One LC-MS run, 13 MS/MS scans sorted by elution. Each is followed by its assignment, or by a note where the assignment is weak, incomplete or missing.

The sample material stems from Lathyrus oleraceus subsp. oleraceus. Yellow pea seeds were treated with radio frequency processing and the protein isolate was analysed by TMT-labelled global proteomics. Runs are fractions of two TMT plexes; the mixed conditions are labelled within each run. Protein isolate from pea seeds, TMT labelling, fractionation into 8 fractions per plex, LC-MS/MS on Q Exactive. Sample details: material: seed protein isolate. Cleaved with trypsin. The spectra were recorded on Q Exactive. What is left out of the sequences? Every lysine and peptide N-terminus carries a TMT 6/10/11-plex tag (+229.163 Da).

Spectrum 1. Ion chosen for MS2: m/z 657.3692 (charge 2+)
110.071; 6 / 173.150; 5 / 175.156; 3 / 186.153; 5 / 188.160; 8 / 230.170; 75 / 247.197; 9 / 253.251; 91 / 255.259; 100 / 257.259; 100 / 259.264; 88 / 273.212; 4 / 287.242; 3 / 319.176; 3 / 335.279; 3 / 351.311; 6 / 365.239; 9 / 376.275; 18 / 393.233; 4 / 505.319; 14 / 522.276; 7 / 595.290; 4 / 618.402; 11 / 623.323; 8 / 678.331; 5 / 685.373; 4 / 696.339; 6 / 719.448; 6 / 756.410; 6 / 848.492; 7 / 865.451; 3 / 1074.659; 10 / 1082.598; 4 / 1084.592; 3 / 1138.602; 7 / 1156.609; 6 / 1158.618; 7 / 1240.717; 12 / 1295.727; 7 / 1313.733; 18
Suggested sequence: SEVEIEK with a sodium ion in place of a proton (+21.982 Da) (unlocalised)
Confidence: uncertain, 40%
Assignments:
ion	m/z
y1	376.275
y2	505.319
y3	618.402
b4	696.339
b4-H2O	678.331
p	1313.733
tag ion	230.170

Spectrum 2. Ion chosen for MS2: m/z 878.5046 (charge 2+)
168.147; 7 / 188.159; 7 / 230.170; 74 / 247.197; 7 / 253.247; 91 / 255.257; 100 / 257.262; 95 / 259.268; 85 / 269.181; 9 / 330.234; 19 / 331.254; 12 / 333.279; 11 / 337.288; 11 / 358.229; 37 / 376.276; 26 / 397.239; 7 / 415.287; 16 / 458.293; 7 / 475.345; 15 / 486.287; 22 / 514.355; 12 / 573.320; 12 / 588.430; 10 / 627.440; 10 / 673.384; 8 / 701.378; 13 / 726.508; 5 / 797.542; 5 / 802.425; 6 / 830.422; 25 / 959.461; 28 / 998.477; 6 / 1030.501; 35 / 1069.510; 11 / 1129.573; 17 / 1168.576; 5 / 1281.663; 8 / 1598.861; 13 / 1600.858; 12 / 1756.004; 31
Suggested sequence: QEIN(-17.03)EENVIVK
Confidence: outside chance, 20%
Lower-ranked matches: QEINEEN(-17.03)VIVK [outside chance, 20%]
Assignments for the first candidate:
ion	m/z
y1	376.276
y2	475.345
y3	588.430
b1	358.229
b7	1069.510
b8	1168.576
b9	1281.663
a1	330.234
p	1756.004
tag ion	230.170

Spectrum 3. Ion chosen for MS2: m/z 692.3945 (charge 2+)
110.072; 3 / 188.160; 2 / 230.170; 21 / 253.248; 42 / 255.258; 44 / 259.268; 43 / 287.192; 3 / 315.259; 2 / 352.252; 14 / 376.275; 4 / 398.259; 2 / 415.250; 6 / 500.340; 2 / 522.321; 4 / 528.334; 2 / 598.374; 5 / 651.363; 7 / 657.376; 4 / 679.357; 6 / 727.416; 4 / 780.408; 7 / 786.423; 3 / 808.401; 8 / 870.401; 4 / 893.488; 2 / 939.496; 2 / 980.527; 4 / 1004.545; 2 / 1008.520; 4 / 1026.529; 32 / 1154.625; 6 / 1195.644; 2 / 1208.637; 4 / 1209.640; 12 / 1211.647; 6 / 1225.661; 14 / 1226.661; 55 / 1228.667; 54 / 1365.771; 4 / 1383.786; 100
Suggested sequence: GQIEELSK plus a sodium ion in place of a proton (+21.982 Da), site not determined
Confidence: uncertain, 40%
Assignments:
ion	m/z
y1	376.275
y4	727.416
b1	287.192
b2	415.250
b3	528.334
b4	657.376
b5	808.401
b7	1008.520
a3	500.340
a5	780.408
a7	980.527
p	1383.786
tag ion	230.170

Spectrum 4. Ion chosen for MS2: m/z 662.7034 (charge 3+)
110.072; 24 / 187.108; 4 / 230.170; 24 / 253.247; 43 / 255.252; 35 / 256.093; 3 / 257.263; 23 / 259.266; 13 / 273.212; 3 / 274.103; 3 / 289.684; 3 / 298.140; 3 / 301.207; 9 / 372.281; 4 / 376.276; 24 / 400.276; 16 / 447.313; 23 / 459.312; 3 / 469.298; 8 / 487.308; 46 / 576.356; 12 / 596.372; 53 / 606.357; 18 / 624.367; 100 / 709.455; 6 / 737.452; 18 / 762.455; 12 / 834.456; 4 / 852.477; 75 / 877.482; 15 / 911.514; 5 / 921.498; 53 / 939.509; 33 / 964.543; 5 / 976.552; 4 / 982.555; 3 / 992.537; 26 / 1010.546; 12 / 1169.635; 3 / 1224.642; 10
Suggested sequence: no reliable match

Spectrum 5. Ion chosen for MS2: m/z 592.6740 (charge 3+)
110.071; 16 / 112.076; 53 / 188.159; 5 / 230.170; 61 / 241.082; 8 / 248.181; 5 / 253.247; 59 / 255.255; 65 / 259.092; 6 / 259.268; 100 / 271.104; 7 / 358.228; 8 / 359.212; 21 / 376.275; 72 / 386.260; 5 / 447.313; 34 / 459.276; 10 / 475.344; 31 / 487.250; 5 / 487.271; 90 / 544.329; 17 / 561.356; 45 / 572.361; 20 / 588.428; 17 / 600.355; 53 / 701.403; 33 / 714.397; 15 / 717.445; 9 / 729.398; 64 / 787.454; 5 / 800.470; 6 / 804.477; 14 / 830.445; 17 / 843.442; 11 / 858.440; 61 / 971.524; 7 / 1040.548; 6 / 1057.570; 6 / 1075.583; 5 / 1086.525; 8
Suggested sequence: GEALENITQDVK at M+1
Confidence: secure, 98%
Assignments:
ion	m/z
y1	376.275
y2	475.344
b3	487.271
b4	600.355
b5	729.398
b6	843.442
b8	1057.570
y3-H2O	572.361
y4-NH3	701.403
b8-NH3	1040.548
a3	459.276
tag ion	230.170

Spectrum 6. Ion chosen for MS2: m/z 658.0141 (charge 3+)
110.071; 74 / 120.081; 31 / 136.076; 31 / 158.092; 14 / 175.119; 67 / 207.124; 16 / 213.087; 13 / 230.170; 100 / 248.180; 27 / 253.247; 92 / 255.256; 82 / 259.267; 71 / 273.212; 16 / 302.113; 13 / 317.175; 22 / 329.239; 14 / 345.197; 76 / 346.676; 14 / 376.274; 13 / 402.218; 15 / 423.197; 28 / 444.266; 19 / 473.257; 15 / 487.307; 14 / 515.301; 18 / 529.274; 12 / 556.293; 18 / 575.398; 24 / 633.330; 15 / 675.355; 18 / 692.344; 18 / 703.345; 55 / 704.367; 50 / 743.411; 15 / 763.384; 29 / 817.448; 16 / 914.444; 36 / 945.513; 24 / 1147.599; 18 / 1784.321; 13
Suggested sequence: N(+0.98)QTEPGGLGAIAQSAATR
Confidence: secure, 98%
Assignments:
ion	m/z
y1	175.119
y6	633.330
y7	704.367
y8	817.448
y10	945.513
b1	345.197
b2	473.257
b4	703.345
b7	914.444
y1-NH3	158.092
b3-H2O	556.293
a4	675.355
tag ion	230.170

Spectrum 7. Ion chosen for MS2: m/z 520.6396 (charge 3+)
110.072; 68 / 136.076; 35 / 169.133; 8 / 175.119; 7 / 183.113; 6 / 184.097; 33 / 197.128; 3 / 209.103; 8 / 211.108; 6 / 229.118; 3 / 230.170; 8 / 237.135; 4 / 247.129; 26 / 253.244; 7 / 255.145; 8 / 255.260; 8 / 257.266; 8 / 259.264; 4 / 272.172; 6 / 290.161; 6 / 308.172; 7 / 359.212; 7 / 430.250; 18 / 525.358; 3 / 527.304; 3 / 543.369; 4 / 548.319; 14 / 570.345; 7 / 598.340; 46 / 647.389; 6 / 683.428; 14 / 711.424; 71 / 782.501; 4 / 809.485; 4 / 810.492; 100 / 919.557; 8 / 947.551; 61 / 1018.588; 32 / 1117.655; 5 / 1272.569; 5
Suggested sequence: M(+15.99)DKIAEK with a sodium ion in place of a proton (+21.982 Da) (unlocalised)
Confidence: probable, 90%
Assignments:
ion	m/z
y2	527.304
y3	598.340
y4	711.424
y2-H2O^2	255.145
tag ion	230.170

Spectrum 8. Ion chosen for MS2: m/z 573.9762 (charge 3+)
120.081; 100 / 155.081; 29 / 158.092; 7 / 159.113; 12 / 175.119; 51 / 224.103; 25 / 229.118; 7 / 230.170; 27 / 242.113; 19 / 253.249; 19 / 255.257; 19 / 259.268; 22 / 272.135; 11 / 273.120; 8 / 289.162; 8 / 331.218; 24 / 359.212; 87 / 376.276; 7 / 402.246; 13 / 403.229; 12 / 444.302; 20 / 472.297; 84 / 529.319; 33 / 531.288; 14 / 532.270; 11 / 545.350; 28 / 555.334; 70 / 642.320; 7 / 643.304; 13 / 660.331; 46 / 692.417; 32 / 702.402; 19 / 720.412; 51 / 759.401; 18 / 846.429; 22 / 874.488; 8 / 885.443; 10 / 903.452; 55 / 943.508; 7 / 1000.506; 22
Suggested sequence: ELTFPGSVQ(+0.98)EINR
Confidence: uncertain, 60%
Lower-ranked matches: ELTFPGSVQEIN(+0.98)R [outside chance, 35%]
Assignments for the first candidate:
ion	m/z
y1	175.119
y2	289.162
y3	402.246
y4	531.288
y5	660.331
y6	759.401
y7	846.429
y8	903.452
y9	1000.506
b1	359.212
b2	472.297
b4	720.412
b6	874.488
y1-NH3	158.092
y2-NH3	272.135
y5-H2O	642.320
y5-NH3	643.304
y8-H2O	885.443
b3-H2O	555.334
b4-H2O	702.402
b7-H2O	943.508
a1	331.218
a2	444.302
a3	545.350
a4	692.417
int(PG)	155.081
int(PGS-H2O)	224.103
int(VQ(+0.98))	229.118
int(PGS)	242.113
immonium F	120.081
tag ion	230.170

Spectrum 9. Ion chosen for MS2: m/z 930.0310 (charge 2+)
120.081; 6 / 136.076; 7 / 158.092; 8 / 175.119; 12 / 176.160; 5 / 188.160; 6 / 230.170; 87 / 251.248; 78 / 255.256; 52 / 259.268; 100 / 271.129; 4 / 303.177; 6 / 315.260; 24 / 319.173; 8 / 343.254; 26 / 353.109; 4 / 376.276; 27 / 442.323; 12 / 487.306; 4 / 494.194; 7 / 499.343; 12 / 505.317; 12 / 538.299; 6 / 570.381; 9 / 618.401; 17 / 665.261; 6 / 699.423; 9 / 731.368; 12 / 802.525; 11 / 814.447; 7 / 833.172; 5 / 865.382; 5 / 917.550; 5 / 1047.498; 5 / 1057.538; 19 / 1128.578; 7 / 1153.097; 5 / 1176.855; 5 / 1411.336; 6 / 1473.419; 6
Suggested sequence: IVGAEN(+0.98)QDAILEK
Confidence: probable, 95%
Assignments:
ion	m/z
y1	376.276
y2	505.317
y3	618.401
y5	802.525
y6	917.550
b1	343.254
b2	442.323
b3	499.343
b4	570.381
b5	699.423
b6	814.447
b8	1057.538
b9	1128.578
y2-H2O	487.306
a1	315.260
tag ion	230.170

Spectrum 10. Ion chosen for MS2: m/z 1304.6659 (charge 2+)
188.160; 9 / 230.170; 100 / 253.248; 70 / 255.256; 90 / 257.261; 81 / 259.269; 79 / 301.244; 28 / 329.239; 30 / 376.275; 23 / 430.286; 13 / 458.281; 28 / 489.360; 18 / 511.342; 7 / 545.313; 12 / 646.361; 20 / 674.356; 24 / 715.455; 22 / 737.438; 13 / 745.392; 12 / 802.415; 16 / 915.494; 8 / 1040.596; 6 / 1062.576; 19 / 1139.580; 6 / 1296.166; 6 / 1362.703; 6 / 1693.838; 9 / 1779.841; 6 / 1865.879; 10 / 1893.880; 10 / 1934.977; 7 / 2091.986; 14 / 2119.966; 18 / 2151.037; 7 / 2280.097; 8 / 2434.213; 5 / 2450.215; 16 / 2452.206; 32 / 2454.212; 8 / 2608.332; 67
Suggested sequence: none found

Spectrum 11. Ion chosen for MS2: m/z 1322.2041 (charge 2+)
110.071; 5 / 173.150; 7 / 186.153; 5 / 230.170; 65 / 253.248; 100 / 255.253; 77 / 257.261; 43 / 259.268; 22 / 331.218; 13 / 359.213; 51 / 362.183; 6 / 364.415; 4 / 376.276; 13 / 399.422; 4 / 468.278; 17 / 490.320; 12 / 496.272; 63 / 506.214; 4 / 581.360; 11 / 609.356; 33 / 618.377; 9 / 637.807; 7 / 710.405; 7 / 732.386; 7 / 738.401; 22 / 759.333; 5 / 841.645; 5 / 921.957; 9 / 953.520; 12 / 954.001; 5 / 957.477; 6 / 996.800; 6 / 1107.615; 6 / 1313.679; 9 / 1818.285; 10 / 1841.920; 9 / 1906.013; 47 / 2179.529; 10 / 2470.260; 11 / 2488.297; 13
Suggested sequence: EHLEPNLEGLTVEEAIQNK with a sodium ion in place of a proton (+21.982 Da) (unlocalised)
Confidence: probable, 90%
Assignments:
ion	m/z
y1	376.276
y2	490.320
y3	618.377
y6	953.520
y15	1906.013
b1	359.213
b2	496.272
b3	609.356
b4	738.401
b14	1841.920
a1	331.218
a2	468.278
a3	581.360
a4	710.405
immonium H	110.071
tag ion	230.170

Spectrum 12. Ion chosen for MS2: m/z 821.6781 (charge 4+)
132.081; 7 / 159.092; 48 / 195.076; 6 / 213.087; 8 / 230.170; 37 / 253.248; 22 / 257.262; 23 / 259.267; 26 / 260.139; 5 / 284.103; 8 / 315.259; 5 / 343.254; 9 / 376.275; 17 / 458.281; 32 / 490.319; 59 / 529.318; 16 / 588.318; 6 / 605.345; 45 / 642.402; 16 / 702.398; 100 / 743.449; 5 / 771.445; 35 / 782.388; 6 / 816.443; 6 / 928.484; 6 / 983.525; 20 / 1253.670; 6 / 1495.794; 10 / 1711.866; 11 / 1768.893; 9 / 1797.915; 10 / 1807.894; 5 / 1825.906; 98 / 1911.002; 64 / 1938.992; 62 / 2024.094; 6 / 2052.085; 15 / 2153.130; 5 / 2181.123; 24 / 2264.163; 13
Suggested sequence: LDALEPDNRIESEGGLIETWNPN(+0.98)NK
Confidence: secure, 98%
Assignments:
ion	m/z
y1	376.275
y2	490.319
y3	605.345
y4	702.398
y5	816.443
b1	343.254
b2	458.281
b3	529.318
b4	642.402
b5	771.445
b7	983.525
b9	1253.670
b11	1495.794
b13	1711.866
b14	1768.893
b15	1825.906
b16	1938.992
b17	2052.085
b18	2181.123
y3-NH3	588.318
b15-H2O	1807.894
b19-H2O	2264.163
a1	315.259
a5	743.449
a15	1797.915
a16	1911.002
a17	2024.094
a18	2153.130
int(PD)	213.087
immonium W	159.092
tag ion	230.170

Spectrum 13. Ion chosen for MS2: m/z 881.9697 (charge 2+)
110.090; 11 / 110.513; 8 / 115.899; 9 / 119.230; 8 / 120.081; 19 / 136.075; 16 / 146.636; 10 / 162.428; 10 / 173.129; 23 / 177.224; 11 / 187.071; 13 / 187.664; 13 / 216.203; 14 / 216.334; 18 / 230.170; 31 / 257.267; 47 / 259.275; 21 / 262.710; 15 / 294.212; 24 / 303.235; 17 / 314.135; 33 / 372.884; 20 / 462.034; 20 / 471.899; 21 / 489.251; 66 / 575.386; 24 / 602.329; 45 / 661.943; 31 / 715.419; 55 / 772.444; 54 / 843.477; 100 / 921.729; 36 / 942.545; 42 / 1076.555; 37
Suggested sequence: GSDILGAVTETVSDIG
Confidence: favoured, 80%
Assignments:
ion	m/z
b3	489.251
b4	602.329
b5	715.419
b6	772.444
b7	843.477
b8	942.545
tag ion	230.170